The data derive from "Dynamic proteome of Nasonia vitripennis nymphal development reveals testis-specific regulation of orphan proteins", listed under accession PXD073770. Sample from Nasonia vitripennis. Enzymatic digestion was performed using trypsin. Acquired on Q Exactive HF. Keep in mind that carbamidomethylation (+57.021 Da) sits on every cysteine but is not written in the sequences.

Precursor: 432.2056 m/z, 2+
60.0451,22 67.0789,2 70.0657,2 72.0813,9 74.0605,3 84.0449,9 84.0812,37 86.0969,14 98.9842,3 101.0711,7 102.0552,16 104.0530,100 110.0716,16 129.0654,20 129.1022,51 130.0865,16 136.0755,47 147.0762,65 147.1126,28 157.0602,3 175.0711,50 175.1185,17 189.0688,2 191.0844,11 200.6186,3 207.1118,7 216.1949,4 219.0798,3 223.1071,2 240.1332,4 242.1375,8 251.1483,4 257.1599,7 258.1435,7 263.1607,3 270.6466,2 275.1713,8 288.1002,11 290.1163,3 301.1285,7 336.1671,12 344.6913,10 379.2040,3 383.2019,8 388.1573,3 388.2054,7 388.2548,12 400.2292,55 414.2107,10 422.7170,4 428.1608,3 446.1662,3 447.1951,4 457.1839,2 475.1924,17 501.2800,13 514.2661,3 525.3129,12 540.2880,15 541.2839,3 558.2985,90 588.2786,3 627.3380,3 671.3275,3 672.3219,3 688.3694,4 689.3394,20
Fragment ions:
* 60.0451 = a1
* 70.0657 = P immonium
* 74.0605 = T immonium
* 84.0449 = Q-NH3 immonium
* 101.0711 = Q immonium
* 104.0530 = M immonium
* 147.0762 = a2
* 157.0602 = b2-H2O
* 175.0711 = b2
* 175.1185 = y1
* 189.0688 = int MG
* 191.0844 = int SM-CO
* 219.0798 = int SM
* 242.1375 = y4-H2O++
* 270.6466 = y5-H2O++
* 288.1002 = b3-H2O
* 290.1163 = int MGT
* 336.1671 = y6-H2O++
* 383.2019 = y3-NH3
* 400.2292 = y3
* 446.1662 = b5-H2O
* 501.2800 = y4
* 540.2880 = y5-H2O
* 558.2985 = y5
* 671.3275 = y6-H2O
* 689.3394 = y6
Shortlist: {"SSMGTPQR": 0.99}
Modified residues: none
Precursor mass error: -0.1 ppm
Intensity explained: 56%
Bonds covered: 5 of 7
Protein match: Large ribosomal subunit protein uL1 (100115429, A0A7M7GFF0)
Location: 208-215
Species: Nasonia vitripennis
Likely also present: SSYHIQK, 2+, precursor 431.72. Ions: y1 147.1126, y2 275.1713, y3 388.2548, b4 475.1924, y4 525.3129, b5 588.2786